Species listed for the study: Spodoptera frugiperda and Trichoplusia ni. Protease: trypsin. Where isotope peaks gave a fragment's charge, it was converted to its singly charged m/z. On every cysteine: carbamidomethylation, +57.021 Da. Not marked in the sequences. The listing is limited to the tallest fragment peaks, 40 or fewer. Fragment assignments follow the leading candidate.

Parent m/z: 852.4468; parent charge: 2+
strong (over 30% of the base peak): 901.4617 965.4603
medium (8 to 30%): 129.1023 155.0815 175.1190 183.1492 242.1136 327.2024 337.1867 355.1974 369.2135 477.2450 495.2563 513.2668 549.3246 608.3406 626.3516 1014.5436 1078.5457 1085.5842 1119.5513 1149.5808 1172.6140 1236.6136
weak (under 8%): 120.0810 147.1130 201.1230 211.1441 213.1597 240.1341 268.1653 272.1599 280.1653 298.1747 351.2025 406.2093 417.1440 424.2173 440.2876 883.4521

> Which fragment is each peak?
147.11 y(1) | 549.32 y(5) | 965.46 y(9) | 1078.55 y(10) | 1149.58 y(11) | 1236.61 y(12) | 201.12 b(2) | 355.20 b(4) | 626.35 b(7) | 129.10 y(1)-18 | 901.46 y(9)-64 | 1014.54 y(10)-64 | 1085.58 y(11)-64 | 1172.61 y(12)-64 | 240.13 b(3)-18 | 337.19 b(4)-18 | 608.34 b(7)-18 | 327.20 a(4) | 242.11 internal SGP | 268.17 internal GPL | 272.16 internal LSA | 280.17 internal PLS-18 | 298.17 internal PLS | 369.21 internal PLSA | 417.14 internal PGM(ox)D

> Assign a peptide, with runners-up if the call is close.
ISGPLSAIPGM(ox)DTSTLK, very high

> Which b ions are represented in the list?
b2, b4 and b7.

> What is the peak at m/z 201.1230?
The m/z 201.1230 peak is b(2), meaning the first 2 residues (IS), charge 1+.

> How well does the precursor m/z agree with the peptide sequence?
Error in ppm: -1.2 (calculated m/z 852.4478).

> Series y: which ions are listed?
y1, y5, y9, y10, y11 and y12.